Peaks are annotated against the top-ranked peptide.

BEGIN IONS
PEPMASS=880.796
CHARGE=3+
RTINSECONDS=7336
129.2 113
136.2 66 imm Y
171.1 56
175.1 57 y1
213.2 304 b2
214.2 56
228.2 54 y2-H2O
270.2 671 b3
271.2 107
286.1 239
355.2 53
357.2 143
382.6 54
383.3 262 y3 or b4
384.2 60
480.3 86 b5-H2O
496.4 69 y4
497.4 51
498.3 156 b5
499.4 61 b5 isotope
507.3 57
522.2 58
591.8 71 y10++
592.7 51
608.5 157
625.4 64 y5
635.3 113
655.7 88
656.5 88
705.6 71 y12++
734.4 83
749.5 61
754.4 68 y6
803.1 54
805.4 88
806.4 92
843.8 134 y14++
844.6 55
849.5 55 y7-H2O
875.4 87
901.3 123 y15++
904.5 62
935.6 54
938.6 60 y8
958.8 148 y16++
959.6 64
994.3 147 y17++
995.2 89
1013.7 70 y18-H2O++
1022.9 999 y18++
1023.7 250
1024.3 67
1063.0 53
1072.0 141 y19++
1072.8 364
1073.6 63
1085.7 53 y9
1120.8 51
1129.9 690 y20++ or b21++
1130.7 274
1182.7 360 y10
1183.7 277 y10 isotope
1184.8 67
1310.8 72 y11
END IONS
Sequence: (fo)-IAGLDVGADDYLVKPFALEELHAR, probability 85%; else other, probability 15%
Cleavages seen: 17 of 23 | Neutral mass: 2639.366 Da | Stretches of unproven order: I1-A2, L4-D5, Y11-L12, A17-L18, L21-A23

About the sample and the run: The digestion used trypsin. Data were collected with HCD fragmentation on Orbitrap Fusion. Fragment m/z values are accurate only to about 0.5.